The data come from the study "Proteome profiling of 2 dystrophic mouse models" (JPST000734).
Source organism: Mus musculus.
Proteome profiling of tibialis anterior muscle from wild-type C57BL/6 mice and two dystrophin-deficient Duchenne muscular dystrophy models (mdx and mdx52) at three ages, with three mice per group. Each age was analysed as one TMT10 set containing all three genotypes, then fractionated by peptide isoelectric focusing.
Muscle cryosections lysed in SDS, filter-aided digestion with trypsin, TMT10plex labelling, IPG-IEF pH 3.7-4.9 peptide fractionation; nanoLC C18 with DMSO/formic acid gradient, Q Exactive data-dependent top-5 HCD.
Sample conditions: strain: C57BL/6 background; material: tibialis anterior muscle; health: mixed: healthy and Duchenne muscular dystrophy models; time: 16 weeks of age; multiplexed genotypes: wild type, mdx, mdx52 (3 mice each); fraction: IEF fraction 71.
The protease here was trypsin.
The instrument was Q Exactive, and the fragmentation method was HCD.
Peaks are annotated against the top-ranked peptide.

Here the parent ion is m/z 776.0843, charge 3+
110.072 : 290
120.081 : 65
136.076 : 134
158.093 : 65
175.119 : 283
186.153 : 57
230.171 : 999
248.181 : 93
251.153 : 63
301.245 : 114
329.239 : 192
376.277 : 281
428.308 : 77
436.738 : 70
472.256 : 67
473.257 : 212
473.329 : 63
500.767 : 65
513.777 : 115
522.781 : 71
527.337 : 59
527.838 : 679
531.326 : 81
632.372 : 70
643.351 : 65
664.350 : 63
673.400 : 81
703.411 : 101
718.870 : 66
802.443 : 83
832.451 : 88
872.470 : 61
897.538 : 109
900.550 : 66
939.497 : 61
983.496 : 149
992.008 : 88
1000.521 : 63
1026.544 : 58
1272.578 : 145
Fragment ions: 376.277 is y1+, 1272.578 is y7+, 329.239 is b1+, 428.308 is b2+, 527.838 is b6++, 632.372 is b8-NH3++, 301.245 is a1+, 136.076 is imm. Y, 230.171 is tag ion
Hits:
  [+229.1629]-VVGK[+229.1629]PDPEC[+57.0215]EW[+31.9898]YK[+229.1629] [very low, 35%]
Neutral mass: 2325.231 Da